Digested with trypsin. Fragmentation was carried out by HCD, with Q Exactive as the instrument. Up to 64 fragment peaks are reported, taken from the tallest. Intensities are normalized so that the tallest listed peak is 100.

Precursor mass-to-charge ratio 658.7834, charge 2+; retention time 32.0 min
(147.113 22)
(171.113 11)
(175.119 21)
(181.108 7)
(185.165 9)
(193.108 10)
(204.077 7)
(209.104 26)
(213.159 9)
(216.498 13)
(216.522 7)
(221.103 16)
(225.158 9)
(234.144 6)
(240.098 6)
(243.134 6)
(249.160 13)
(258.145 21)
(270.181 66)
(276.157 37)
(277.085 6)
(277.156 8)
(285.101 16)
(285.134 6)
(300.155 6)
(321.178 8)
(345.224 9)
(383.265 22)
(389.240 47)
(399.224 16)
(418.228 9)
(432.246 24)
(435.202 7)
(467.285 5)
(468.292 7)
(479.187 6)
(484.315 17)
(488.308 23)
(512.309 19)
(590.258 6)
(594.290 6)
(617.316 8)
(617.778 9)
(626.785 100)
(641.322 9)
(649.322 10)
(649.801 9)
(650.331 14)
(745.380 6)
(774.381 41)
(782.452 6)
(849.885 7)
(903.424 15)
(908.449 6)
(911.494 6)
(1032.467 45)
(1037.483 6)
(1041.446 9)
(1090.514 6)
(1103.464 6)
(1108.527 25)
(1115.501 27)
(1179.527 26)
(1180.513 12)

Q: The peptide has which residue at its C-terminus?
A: R = arginine.

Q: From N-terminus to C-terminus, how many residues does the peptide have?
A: Number of residues: 10.

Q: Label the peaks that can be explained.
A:
175.119,y1
221.103,b2-CH4SO
285.101,b2
435.202,y3
479.187,b4-CH4SO
590.258,y9^2
626.785,prec-CH4SO^2
774.381,y6
903.424,y7
1032.467,y8
1115.501,y9-CH4SO

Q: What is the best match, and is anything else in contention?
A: HM[Oxidation]EEPLEMER [secure, 99%]